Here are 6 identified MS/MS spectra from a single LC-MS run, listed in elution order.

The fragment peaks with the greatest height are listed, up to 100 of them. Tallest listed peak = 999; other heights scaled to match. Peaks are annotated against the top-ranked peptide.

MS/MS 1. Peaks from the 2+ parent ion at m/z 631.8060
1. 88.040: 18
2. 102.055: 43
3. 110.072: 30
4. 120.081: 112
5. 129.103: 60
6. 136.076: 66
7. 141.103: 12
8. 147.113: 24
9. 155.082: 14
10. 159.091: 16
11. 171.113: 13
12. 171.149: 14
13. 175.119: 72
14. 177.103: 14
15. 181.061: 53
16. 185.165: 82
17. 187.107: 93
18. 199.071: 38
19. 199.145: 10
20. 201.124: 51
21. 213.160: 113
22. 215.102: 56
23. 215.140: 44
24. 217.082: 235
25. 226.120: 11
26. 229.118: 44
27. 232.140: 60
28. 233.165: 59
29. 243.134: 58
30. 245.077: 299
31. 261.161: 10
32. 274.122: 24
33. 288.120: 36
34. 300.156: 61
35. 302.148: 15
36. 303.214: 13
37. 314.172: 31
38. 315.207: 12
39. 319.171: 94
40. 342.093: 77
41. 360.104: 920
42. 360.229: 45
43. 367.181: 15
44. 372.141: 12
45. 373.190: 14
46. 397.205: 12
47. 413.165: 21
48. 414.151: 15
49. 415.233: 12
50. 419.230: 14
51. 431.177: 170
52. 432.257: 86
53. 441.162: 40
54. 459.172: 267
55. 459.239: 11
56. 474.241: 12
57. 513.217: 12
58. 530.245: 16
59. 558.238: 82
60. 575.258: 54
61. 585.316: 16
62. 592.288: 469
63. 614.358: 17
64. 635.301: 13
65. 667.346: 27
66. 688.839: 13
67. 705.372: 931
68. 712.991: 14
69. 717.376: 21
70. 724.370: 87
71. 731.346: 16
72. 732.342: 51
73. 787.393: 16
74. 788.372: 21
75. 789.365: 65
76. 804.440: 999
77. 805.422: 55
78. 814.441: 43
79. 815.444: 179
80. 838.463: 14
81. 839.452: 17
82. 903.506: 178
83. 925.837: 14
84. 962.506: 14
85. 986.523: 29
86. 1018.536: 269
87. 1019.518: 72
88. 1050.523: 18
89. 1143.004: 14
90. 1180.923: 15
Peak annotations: 175.12 -> y1+ | 232.14 -> y2+ | 319.17 -> y3+ | 432.26 -> y4+ | 592.29 -> y5+ | 705.37 -> y6+ | 804.44 -> y7+ | 903.51 -> y8+ | 1018.54 -> y9+ | 245.08 -> b2+ | 360.10 -> b3+ | 459.17 -> b4+ | 558.24 -> b5+ | 302.15 -> y3-NH3+ | 415.23 -> y4-NH3+ | 575.26 -> y5-NH3+ | 342.09 -> b3-H2O+ | 441.16 -> b4-H2O+ | 88.04 -> a1+ | 217.08 -> a2+ | 431.18 -> a4+ | 530.25 -> a5+ | 171.15 -> internal VV-CO | 185.17 -> internal VI-CO | 187.11 -> internal DV-CO | 199.15 -> internal VV | 201.12 -> internal LS | 213.16 -> internal VI | 215.10 -> internal DV | 274.12 -> internal IC[+57.0215] | 314.17 -> internal DVV | 373.19 -> internal VIC[+57.0215] | 474.24 -> internal IC[+57.0215]LS | 102.06 -> imm(E)
Best candidate: DEDVVIC[+57.0215]LSGR 0.99

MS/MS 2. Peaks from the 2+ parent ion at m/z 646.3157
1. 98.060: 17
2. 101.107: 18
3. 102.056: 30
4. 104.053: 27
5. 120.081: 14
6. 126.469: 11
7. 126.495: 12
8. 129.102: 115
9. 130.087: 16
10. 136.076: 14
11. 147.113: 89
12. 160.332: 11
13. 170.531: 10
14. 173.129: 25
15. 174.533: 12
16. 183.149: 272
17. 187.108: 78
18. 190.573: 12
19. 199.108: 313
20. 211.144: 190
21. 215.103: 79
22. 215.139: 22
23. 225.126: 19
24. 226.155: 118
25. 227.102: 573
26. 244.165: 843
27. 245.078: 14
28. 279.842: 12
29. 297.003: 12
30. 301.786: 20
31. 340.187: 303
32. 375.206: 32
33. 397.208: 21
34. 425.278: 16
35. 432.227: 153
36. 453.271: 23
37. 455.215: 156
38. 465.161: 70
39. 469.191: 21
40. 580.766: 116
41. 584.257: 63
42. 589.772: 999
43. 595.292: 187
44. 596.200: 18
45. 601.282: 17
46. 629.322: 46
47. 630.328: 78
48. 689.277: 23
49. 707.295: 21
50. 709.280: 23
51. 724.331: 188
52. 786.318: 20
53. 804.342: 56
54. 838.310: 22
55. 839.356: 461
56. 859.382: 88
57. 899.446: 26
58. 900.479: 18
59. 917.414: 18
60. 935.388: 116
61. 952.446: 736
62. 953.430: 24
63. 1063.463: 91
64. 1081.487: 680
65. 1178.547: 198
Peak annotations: 147.11 -> y1+ | 244.17 -> y2+ | 375.21 -> y3+ | 432.23 -> y4+ | 595.29 -> y5+ | 724.33 -> y6+ | 839.36 -> y7+ | 952.45 -> y8+ | 1081.49 -> y9+ | 1178.55 -> y10+ | 589.77 -> y10++ | 211.14 -> b2+ | 340.19 -> b3+ | 453.27 -> b4+ | 129.10 -> y1-H2O+ | 130.09 -> y1-NH3+ | 226.16 -> y2-H2O+ | 580.77 -> y10-H2O++ | 183.15 -> a2+ | 425.28 -> a4+ | 199.11 -> internal PE-CO | 227.10 -> internal PE | 245.08 -> internal DE | 455.22 -> internal PELD | 465.16 -> internal DEYG | 584.26 -> internal PELDE | 101.11 -> imm(K) | 102.06 -> imm(E) | 104.05 -> imm(M) | 136.08 -> imm(Y)
Best candidate: LPELDEYGMPK 0.99

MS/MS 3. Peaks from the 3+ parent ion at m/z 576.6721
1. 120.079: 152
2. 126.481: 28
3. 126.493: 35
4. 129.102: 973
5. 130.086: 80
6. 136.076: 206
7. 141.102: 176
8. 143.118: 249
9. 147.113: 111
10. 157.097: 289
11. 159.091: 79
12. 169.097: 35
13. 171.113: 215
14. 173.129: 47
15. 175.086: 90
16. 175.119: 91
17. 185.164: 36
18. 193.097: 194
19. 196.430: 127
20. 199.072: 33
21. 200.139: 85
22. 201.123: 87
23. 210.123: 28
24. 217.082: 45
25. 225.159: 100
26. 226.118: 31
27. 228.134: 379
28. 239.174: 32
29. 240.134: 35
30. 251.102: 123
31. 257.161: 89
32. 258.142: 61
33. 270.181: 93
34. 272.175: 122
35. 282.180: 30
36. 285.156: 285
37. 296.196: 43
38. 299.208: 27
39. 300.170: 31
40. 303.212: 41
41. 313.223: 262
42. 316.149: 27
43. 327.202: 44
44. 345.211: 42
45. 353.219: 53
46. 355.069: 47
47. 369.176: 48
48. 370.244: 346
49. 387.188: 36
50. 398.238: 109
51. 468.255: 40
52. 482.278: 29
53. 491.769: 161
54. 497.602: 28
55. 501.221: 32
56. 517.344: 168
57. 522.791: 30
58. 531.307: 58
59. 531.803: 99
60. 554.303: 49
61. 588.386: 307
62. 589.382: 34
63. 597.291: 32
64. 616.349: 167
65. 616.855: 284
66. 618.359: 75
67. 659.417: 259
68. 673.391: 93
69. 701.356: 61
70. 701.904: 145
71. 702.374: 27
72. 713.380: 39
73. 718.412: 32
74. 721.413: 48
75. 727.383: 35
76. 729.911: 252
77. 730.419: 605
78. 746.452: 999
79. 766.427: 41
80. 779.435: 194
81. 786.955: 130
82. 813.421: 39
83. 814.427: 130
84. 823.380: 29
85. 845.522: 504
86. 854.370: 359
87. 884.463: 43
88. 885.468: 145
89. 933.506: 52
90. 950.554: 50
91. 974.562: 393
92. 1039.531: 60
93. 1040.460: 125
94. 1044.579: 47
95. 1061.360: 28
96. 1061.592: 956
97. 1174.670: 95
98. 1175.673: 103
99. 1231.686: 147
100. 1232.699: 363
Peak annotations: 147.11 -> y1+ | 303.21 -> y2+ | 517.34 -> y4+ | 588.39 -> y5+ | 659.42 -> y6+ | 746.45 -> y7+ | 845.52 -> y8+ | 974.56 -> y9+ | 1061.59 -> y10+ | 531.31 -> y10++ | 1174.67 -> y11+ | 1231.69 -> y12+ | 616.35 -> y12++ | 729.91 -> y15++ | 157.10 -> b2+ | 270.18 -> b3+ | 327.20 -> b4+ | 130.09 -> y1-NH3+ | 200.14 -> y3-NH3++ | 1044.58 -> y10-NH3+ | 522.79 -> y10-NH3++ | 721.41 -> y15-NH3++ | 129.10 -> a2+ | 299.21 -> a4+ | 143.12 -> internal IG-CO | 171.11 -> internal IG | 173.13 -> internal LS-CO | 199.07 -> internal SE-H2O | 201.12 -> internal LS | 217.08 -> internal SE | 228.13 -> internal IGG | 240.13 -> internal GLS-H2O | 258.14 -> internal GLS | 285.16 -> internal GGIG | 316.15 -> internal SEV | 387.19 -> internal GLSE | 1175.67 -> y11+ isotope
Best candidate: GVIGGIGLSEVSAATIRK 0.99

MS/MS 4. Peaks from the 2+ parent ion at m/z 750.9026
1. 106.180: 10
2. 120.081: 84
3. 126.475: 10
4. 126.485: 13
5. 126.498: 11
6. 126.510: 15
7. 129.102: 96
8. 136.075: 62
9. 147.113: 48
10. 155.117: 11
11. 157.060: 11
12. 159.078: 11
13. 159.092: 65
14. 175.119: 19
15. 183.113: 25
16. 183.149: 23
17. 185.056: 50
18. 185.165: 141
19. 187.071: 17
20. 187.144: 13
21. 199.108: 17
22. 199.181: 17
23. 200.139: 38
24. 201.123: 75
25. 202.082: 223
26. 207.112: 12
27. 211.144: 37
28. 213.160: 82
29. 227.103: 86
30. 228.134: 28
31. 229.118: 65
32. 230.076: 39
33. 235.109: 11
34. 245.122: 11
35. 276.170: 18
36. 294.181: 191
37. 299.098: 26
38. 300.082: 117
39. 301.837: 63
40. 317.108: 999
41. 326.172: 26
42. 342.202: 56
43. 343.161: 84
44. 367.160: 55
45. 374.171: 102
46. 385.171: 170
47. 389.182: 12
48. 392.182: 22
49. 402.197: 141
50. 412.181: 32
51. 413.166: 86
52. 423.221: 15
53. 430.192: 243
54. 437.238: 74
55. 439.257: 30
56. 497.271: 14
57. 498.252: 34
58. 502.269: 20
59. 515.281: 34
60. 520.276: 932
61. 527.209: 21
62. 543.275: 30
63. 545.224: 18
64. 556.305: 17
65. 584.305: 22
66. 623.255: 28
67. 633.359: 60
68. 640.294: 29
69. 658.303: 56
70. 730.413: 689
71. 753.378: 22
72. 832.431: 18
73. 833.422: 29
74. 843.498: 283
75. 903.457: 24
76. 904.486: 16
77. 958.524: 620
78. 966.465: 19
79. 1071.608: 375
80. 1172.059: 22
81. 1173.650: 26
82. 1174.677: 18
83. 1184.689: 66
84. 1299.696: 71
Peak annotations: 147.11 -> y1+ | 294.18 -> y2+ | 423.22 -> y3+ | 520.28 -> y4+ | 633.36 -> y5+ | 730.41 -> y6+ | 843.50 -> y7+ | 958.52 -> y8+ | 1071.61 -> y9+ | 1184.69 -> y10+ | 202.08 -> b2+ | 317.11 -> b3+ | 430.19 -> b4+ | 543.28 -> b5+ | 658.30 -> b6+ | 129.10 -> y1-H2O+ | 276.17 -> y2-H2O+ | 502.27 -> y4-H2O+ | 185.06 -> b2-NH3+ | 299.10 -> b3-H2O+ | 300.08 -> b3-NH3+ | 412.18 -> b4-H2O+ | 413.17 -> b4-NH3+ | 640.29 -> b6-H2O+ | 753.38 -> b7-H2O+ | 402.20 -> a4+ | 515.28 -> a5+ | 183.15 -> internal LP-CO | 199.11 -> internal PE-CO | 201.12 -> internal DL-CO | 211.14 -> internal LP | 227.10 -> internal PE | 229.12 -> internal DL | 230.08 -> internal ND | 326.17 -> internal DLP | 342.20 -> internal DLI | 343.16 -> internal NDL | 374.17 -> internal PEF | 437.24 -> internal PLPE | 439.26 -> internal IDLP | 584.31 -> internal PLPEF | 120.08 -> imm(F)
Best candidate: SNDLIDLPLPEFK 0.99

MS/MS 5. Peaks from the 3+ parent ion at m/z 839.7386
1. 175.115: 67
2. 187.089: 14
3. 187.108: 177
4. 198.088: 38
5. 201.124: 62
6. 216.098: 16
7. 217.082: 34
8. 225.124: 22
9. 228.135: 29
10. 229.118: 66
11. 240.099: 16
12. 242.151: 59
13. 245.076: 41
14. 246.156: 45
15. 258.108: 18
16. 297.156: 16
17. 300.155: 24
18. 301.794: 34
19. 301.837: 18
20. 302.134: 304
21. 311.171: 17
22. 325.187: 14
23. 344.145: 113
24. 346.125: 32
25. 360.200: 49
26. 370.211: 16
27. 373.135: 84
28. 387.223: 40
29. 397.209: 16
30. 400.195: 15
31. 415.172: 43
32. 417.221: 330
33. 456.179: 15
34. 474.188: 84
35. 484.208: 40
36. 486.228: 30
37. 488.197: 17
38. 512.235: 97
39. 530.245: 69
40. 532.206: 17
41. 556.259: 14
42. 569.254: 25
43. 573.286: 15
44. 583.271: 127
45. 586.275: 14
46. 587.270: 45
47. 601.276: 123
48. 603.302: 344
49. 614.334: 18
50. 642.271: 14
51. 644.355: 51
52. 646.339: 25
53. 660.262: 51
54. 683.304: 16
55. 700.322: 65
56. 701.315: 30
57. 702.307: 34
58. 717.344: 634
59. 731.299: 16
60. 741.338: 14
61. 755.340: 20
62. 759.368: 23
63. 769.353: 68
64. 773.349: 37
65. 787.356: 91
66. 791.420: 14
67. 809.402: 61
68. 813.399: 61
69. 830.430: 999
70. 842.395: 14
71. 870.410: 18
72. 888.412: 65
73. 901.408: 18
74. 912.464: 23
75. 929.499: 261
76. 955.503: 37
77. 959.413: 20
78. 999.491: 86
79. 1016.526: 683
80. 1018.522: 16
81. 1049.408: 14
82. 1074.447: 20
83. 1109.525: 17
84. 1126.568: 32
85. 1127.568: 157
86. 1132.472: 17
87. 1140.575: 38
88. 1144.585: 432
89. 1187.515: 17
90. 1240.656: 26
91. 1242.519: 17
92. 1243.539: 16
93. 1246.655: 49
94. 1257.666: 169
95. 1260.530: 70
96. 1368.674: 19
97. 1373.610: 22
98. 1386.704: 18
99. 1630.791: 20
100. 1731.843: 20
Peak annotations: 246.16 -> y2+ | 360.20 -> y3+ | 417.22 -> y4+ | 603.30 -> y5+ | 717.34 -> y6+ | 830.43 -> y7+ | 929.50 -> y8+ | 1016.53 -> y9+ | 1144.59 -> y10+ | 1257.67 -> y11+ | 187.11 -> b2+ | 302.13 -> b3+ | 530.25 -> b5+ | 601.28 -> b6+ | 787.36 -> b7+ | 888.41 -> b8+ | 1132.47 -> b10+ | 1260.53 -> b11+ | 1373.61 -> b12+ | 400.20 -> y4-NH3+ | 586.28 -> y5-NH3+ | 700.32 -> y6-NH3+ | 813.40 -> y7-NH3+ | 912.46 -> y8-NH3+ | 999.49 -> y9-NH3+ | 1126.57 -> y10-H2O+ | 1127.57 -> y10-NH3+ | 1240.66 -> y11-NH3+ | 397.21 -> b4-H2O+ | 512.24 -> b5-H2O+ | 583.27 -> b6-H2O+ | 769.35 -> b7-H2O+ | 870.41 -> b8-H2O+ | 1242.52 -> b11-H2O+ | 573.29 -> a6+ | 759.37 -> a7+ | 198.09 -> internal QS-H2O | 201.12 -> internal DL-CO | 216.10 -> internal QS | 217.08 -> internal TD | 228.14 -> internal LN | 229.12 -> internal DL | 240.10 -> internal EQ-H2O | 242.15 -> internal QL | 245.08 -> internal DE | 258.11 -> internal EQ | 300.16 -> internal LDA | 344.15 -> internal DLD | 346.13 -> internal TDE | 370.21 -> internal QLQ | 373.14 -> internal DEQ | 532.21 -> internal WTDE
Best candidate: SVDLDAWTDEQLQSVLNWGNAR 0.99

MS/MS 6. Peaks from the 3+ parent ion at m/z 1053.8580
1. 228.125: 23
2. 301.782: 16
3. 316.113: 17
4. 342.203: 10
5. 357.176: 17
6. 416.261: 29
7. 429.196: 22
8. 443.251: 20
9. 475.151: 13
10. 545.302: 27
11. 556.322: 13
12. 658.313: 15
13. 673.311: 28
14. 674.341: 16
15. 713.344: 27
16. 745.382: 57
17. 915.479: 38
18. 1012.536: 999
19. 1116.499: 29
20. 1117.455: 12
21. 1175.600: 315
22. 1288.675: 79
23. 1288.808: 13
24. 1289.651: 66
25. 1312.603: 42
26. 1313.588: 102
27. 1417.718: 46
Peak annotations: 416.26 -> y4+ | 545.30 -> y5+ | 674.34 -> y6+ | 745.38 -> y7+ | 915.48 -> y9+ | 1012.54 -> y10+ | 1175.60 -> y11+ | 1288.68 -> y12+ | 1417.72 -> y13+ | 357.18 -> b3+ | 673.31 -> b6+ | 1312.60 -> b12-H2O+ | 1313.59 -> b12-NH3+ | 316.11 -> internal DAE | 342.20 -> internal ILD | 429.20 -> internal LDAE | 443.25 -> internal TILD
Best candidate: NLETNTDNDVLTILDAEIYPGLAEEGLAR 0.90

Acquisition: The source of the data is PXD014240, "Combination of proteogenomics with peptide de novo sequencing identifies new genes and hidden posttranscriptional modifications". The sample was sourced from Sordaria macrospora. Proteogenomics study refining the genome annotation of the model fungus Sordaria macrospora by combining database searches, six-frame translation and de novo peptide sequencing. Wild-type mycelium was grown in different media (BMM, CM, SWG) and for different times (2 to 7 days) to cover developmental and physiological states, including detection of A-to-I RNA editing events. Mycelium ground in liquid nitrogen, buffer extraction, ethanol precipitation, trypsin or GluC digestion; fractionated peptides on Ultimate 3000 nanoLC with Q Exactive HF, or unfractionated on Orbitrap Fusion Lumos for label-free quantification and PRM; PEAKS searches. The sample: strain: R19027 (wild type); genotype: wild type; genome: PRJNA391581; material: mycelium; time: 7 days; medium: BMM liquid medium; method: trypsin digestion, pH 8. Peptides were generated by digestion with trypsin.